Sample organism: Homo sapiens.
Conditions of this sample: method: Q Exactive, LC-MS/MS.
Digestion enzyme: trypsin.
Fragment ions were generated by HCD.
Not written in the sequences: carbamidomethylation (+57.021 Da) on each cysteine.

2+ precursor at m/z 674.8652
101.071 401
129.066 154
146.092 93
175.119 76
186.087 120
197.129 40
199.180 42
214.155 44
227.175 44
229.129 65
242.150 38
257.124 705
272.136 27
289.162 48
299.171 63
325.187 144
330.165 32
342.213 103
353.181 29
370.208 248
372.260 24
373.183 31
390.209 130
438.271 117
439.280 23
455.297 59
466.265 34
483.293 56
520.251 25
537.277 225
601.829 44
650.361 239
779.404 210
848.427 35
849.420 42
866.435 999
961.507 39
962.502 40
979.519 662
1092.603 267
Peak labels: 175.119 -> y1, 289.162 -> y2, 390.209 -> y3, 537.277 -> y4, 650.361 -> y5, 779.404 -> y6, 866.435 -> y7, 979.519 -> y8, 1092.603 -> y9, 129.066 -> b2, 257.124 -> b3, 370.208 -> b4, 483.293 -> b5, 272.136 -> y2-NH3, 373.183 -> y3-NH3, 520.251 -> y4-NH3, 848.427 -> y7-H2O, 961.507 -> y8-H2O, 962.502 -> y8-NH3, 601.829 -> y10-H2O++, 353.181 -> b4-NH3, 466.265 -> b5-NH3, 101.071 -> a2, 229.129 -> a3, 342.213 -> a4, 455.297 -> a5, 186.087 -> internal GQ, 199.180 -> internal LL-CO, 214.155 -> internal QL-CO, 227.175 -> internal LL, 242.150 -> internal QL, 299.171 -> internal GQL, 330.165 -> internal LSE
Best hit: AGQLLSELFTNR - moderate, 75%; else AGQLISELFTNR - very low, 25%
Leucine and isoleucine cannot be told apart here.
Neutral mass: 1347.716 Da